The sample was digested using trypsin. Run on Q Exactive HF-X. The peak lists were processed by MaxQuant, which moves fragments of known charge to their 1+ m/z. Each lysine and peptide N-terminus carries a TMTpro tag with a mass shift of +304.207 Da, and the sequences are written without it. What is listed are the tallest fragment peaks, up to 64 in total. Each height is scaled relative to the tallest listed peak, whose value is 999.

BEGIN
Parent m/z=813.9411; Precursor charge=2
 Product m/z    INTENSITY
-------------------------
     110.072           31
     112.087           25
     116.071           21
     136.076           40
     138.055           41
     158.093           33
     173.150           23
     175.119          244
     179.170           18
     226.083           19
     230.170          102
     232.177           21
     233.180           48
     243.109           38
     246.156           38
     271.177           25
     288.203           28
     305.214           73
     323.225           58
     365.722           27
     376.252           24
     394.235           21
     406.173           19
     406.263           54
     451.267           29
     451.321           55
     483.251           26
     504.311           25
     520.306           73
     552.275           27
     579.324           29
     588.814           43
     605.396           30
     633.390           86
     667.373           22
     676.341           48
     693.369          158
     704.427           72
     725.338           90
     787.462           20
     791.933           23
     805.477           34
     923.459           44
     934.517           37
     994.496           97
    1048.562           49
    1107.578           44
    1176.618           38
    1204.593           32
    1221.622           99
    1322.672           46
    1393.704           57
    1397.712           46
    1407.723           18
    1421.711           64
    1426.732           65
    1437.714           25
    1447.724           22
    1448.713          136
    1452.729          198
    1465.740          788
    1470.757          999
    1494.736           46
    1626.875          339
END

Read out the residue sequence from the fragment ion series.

With m/z 813.9411 and charge 2+, the precursor has a neutral mass of 1625.868 Da.

y series | from C-terminus | start H2O + H+ (19.018):
y1 175.119: +156.101 = R
y2 288.203: +113.084 = L/I
y3 451.267: +163.064 = Y
y4 579.324: +128.057 = Q
y5 693.369: +114.045 = N
y7 923.459: +230.090 = tentatively E + T, or M + V, order unknown
y8 994.496: +71.037 = A
y9 1107.578: +113.082 = L/I
y10 1221.622: +114.044 = N
From the last y ion up to MH+: 405.25 = T with the terminal +304.21

b series, N-terminal residue first, counted from a proton (1.007):
b1 406.263: +405.256 = T with the terminal +304.21
b2 520.306: +114.043 = N
b3 633.390: +113.084 = L/I
b4 704.427: +71.037 = A
b5 805.477: +101.050 = T
b6 934.517: +129.040 = E
b7 1048.562: +114.045 = N
b8 1176.618: +128.056 = Q
Subtracting water and the last b ion from MH+: 432.25 = an open gap

Match = TNLATENQYLR, mass (calc.) = 1625.870 Da. The masses do not tell L from I, so that choice is not read from the ladders.

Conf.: very strong
Marked peaks: {"175.119": "y1", "288.203": "y2", "451.267": "y3", "579.324": "y4", "693.369": "y5", "923.459": "y7", "994.496": "y8", "1107.578": "y9", "1221.622": "y10", "406.263": "b1", "520.306": "b2", "633.390": "b3", "704.427": "b4", "805.477": "b5", "934.517": "b6", "1048.562": "b7", "1176.618": "b8", "158.093": "y1-NH3", "271.177": "y2-NH3", "676.341": "y5-NH3", "1204.593": "y10-NH3", "787.462": "b5-H2O", "605.396": "a3", "1626.875": "prec", "406.173": "int NQY", "112.087": "imm. R-NH3", "136.076": "imm. Y", "305.214": "whole tag"}